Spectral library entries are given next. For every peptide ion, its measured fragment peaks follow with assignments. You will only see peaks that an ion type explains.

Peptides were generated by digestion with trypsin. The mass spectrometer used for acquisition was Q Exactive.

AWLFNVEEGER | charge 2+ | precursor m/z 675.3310
<peaks>
* 102.056(17) imm. E
* 120.081(45) imm. F
* 158.092(3) y1-NH3
* 175.119(37) y1
* 230.130(46) a2
* 258.125(93) b2
* 361.184(11) y3
* 490.223(9) y4
* 619.271(15) y5
* 666.329(7) precursor-H2O++
* 718.338(13) y6
* 832.374(46) y7
* 979.452(100) y8
* 1092.526(49) y9
</peaks>
Reliability: 0.99

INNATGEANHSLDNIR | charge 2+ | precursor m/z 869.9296
<peaks>
* 110.072(21) imm. H
* 158.093(18) y1-NH3
* 175.119(42) y1
* 186.088(7) int NA
* 200.139(7) a2
* 211.108(12) b2-NH3
* 228.135(68) b2
* 229.093(37) int NN
* 287.134(6) int NAT
* 300.131(21) int NNA
* 325.150(8) b3-NH3
* 342.177(34) b3
* 402.248(80) y3
* 517.275(33) y4
* 613.295(9) y11++
* 630.359(11) y5
* 654.827(7) y12-H2O++
* 663.823(7) y12++
* 699.340(12) y13++
* 717.392(62) y6
* 854.446(44) y7
* 968.491(35) y8
* 1022.511(10) y9-NH3
* 1039.520(32) y9
* 1208.568(9) y11-NH3
* 1225.590(100) y11
* 1326.638(75) y12
</peaks>
Reliability: 0.99